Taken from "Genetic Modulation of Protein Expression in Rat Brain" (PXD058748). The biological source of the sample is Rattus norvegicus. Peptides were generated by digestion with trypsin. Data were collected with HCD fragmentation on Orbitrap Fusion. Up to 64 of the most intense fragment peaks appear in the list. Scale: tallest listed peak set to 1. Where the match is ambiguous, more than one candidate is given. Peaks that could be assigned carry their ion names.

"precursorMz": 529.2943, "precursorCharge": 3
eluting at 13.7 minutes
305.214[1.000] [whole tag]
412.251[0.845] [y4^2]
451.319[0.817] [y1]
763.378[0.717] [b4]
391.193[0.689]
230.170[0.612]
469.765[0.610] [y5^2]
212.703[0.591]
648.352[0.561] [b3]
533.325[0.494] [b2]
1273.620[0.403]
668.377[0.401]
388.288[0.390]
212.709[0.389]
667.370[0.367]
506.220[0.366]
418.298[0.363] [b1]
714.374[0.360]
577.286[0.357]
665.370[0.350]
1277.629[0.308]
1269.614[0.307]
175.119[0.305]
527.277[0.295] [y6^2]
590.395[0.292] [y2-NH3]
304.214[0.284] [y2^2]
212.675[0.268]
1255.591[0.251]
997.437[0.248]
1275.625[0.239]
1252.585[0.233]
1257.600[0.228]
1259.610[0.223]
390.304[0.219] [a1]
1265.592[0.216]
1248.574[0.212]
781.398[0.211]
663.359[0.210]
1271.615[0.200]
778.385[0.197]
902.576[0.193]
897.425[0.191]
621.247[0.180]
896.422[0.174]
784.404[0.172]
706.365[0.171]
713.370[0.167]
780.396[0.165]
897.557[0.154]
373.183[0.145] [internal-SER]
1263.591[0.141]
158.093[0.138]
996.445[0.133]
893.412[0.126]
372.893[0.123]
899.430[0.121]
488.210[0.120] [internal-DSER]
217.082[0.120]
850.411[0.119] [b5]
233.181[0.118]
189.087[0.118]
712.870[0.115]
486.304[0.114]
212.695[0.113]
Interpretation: (+304.21)-LDDDSERK(+304.21)
Certainty: very strong
Alternative assignments: none found
Modified residues: a TMTpro tag on the N-terminus and a TMTpro tag on K8; Elemental formula: C54[13C]14H114N14[15N]4O24; Precursor error: +0.4 ppm; Backbone bonds with an ion: 7 of 7; Protein match: Cullin-associated NEDD8-dissociated protein 1 (Cand1, P97536); Species: Rattus norvegicus